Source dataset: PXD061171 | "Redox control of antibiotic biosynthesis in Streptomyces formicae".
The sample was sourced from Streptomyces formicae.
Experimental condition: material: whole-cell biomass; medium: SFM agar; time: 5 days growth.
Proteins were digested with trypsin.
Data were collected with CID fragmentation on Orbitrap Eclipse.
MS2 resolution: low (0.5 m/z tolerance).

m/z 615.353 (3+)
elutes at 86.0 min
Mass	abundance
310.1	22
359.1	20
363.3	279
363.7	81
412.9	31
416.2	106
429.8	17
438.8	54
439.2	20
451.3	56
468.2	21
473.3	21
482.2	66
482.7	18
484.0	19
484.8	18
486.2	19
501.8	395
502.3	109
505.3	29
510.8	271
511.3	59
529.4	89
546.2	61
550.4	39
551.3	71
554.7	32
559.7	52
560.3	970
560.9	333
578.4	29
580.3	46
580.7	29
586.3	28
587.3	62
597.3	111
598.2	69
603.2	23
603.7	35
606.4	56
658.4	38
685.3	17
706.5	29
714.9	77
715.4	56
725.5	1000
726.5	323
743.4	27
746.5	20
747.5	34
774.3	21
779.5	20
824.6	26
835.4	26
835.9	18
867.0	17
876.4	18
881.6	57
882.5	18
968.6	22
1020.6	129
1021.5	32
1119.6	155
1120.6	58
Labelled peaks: 363.3 y7++ | 412.9 y8++ | 416.2 y4 | 501.8 b7-H2O++ | 505.3 b2 | 510.8 b7++ | 529.4 y5 | 560.3 b8++ | 658.4 b10++ | 725.5 y7 | 726.5 y7 13C | 743.4 b12++ | 747.5 b4 | 824.6 y8 | 876.4 b5 | 881.6 y9 | 882.5 y9 13C | 968.6 y10 | 1020.6 b7 | 1021.5 b7 13C | 1119.6 b8 | 1120.6 b8 13C
Ranking:
#1 (tmtpro)-EALEESGVPVLGALR - 99%
PTMs: a TMTpro tag on the N-terminus
Elemental formula: C75[13C]7H139N19[15N]2O26
Monoisotopic mass: 1843.0376 Da
Share of listed intensity explained: 67%
From protein: Hydrogenobyrinate a,c-diamide synthase (cobB, A0A291Q507)
Organism: Streptomyces formicae
Precursor neutral mass: 1843.037 Da
Residues the ladder does not order: E1-A2, L3-E4, P9-V10, A13-R15